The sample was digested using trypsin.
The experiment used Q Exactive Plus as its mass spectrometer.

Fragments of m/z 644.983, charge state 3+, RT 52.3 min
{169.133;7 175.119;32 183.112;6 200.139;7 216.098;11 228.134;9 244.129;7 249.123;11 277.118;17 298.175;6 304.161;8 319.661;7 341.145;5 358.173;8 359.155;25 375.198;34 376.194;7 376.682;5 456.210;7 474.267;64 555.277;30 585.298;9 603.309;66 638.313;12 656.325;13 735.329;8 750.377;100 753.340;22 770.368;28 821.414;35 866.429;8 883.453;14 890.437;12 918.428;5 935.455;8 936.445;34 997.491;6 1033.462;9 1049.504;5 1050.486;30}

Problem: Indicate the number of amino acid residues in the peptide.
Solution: Number of residues: 17.

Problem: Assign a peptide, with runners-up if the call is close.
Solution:
1. KDDPVTNLNN(deam)AFEVAER	fairly high
2. KDDPVTNLN(deam)NAFEVAER	very low
These differ only in where the modification sits.

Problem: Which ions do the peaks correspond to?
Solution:
  175.119 y1
  304.161 y2
  375.198 y3
  474.267 y4
  603.309 y5
  750.377 y6
  821.414 y7
  936.445 y8
  1050.486 y9
  244.129 b2
  359.155 b3
  456.210 b4
  555.277 b5
  656.325 b6
  770.368 b7
  883.453 b8
  997.491 b9
  358.173 y3-17
  585.298 y5-18
  918.428 y8-18
  1033.462 y9-17
  341.145 b3-18
  638.313 b6-18
  319.661 b6-18^2
  753.340 b7-17
  376.682 b7-18^2
  866.429 b8-17
  200.139 internal-NL-28
  216.098 internal-TN
  228.134 internal-NL
  249.123 internal-FE-28
  277.118 internal-FE
  298.175 internal-PVT

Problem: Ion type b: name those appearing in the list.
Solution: b2, b3, b4, b5, b6, b7, b8 and b9.

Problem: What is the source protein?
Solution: Actinin alpha 4 S homeolog isoform X2 (actn4.S, A0A8J1LN98), residues 210 to 226; it is shared, with other genes numbering 3.

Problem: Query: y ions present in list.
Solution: y1, y2, y3, y4, y5, y6, y7, y8 and y9.

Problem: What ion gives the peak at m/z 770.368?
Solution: What appears at m/z 770.368 is b7, namely the first 7 residues (KDDPVTN), charge 1+.